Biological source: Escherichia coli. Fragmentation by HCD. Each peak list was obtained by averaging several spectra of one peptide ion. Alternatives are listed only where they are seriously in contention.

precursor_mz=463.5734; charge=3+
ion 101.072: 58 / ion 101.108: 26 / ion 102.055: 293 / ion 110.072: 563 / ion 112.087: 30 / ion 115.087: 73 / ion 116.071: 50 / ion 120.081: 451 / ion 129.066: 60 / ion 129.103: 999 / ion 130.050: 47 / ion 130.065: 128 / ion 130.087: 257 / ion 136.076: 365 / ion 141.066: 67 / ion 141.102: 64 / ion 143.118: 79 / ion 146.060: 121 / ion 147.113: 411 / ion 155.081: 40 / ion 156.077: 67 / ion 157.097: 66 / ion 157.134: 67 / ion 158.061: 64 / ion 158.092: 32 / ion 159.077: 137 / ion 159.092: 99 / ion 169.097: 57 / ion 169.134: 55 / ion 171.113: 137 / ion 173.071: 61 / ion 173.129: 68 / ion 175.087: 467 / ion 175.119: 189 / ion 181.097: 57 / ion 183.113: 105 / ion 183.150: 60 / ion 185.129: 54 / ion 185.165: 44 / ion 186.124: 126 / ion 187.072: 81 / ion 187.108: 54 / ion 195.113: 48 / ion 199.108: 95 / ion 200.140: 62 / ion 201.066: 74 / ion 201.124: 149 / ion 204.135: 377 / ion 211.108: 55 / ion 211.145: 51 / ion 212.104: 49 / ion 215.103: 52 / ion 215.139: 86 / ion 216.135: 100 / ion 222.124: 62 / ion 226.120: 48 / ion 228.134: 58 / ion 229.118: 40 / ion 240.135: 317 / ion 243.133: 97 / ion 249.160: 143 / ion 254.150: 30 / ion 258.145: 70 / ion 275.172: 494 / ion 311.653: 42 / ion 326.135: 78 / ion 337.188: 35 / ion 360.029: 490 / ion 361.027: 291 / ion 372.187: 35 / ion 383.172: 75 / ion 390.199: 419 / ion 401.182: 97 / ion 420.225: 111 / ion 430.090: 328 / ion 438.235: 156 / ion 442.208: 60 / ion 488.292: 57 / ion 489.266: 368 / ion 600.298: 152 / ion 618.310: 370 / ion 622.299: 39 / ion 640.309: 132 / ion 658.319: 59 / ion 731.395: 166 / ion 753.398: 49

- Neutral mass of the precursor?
  The calculation (m/z − 1.00728) × 3 returns 1387.698 Da.

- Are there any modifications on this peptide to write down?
  Yes. On the peptide: oxidation on W5.

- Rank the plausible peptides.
  1. EKPTW(ox)LEVDAGK: 0.99

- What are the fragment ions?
  101.108 (imm(K)); 102.055 (a(1)); 129.103 (y(1)-H2O); 130.087 (y(1)-NH3); 147.113 (y(1)); 159.092 (imm(W)); 169.097 (b(3)-H2O(2+)); 186.124 (y(2)-H2O); 187.108 (y(2)-NH3); 204.135 (y(2)); 240.135 (b(2)-H2O); 258.145 (b(2)); 275.172 (y(3)); 337.188 (b(3)-H2O); 372.187 (y(4)-H2O); 383.172 (internal PTW(ox)-H2O); 390.199 (y(4)); 401.182 (internal PTW(ox)); 438.235 (b(4)-H2O); 489.266 (y(5)); 600.298 (y(6)-H2O); 618.310 (y(6)); 640.309 (b(5)-H2O); 658.319 (b(5)); 731.395 (y(7)); 753.398 (b(6)-H2O)

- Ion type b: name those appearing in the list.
  b2 and b5.

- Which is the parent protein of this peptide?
  Small ribosomal subunit protein uS4 (rpsD, P0A7V8), residues 166 to 177.